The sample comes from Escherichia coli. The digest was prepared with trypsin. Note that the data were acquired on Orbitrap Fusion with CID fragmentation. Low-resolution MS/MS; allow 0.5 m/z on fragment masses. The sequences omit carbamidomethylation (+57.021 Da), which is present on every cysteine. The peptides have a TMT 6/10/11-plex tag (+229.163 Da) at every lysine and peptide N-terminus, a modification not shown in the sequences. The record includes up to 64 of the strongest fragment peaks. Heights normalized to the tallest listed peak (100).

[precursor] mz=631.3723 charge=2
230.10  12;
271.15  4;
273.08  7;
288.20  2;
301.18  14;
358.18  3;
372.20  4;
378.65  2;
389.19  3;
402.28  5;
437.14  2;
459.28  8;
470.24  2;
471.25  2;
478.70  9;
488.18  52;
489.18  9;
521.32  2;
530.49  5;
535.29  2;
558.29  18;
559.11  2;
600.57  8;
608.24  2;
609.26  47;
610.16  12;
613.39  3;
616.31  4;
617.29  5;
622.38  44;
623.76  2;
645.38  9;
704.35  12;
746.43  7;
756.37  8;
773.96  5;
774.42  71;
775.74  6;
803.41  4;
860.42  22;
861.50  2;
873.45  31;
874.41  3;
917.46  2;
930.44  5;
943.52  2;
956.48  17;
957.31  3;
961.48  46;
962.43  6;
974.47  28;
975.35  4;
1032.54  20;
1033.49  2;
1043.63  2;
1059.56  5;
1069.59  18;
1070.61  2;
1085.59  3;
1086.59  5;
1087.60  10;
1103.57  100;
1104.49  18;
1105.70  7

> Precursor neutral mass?
Result 1260.730 Da; calc: (m/z − 1.00728) × 2.

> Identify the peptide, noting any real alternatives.
ATGVSEVTIR
Confidence: almost certain
Runners-up: -

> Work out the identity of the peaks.
y2 = 288.20 | y3 = 389.19 | y4 = 488.18 | y5 = 617.29 | y6 = 704.35 | y7 = 803.41 | y8 = 860.42 | y9 = 961.48 | b1 = 301.18 | b3 = 459.28 | b4 = 558.29 | b5 = 645.38 | b6 = 774.42 | b7 = 873.45 | b8 = 974.47 | b9 = 1087.60 | y2-NH3 = 271.15 | y3-NH3 = 372.20 | y4-H2O = 470.24 | y4-NH3 = 471.25 | y9-H2O = 943.52 | b6-H2O = 756.37 | b8-H2O = 956.48 | b9-H2O = 1069.59 | a1 = 273.08 | a6 = 746.43 | a9 = 1059.56 | precursor-H2O^2 = 622.38 | y4 13C = 489.18 | b4 13C = 559.11 | y8 13C = 861.50 | b7 13C = 874.41 | b8-H2O 13C = 957.31 | y9 13C = 962.43 | b8 13C = 975.35

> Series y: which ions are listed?
y2, y3, y4, y5, y6, y7, y8 and y9.

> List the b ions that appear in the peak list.
b1, b3, b4, b5, b6, b7, b8 and b9.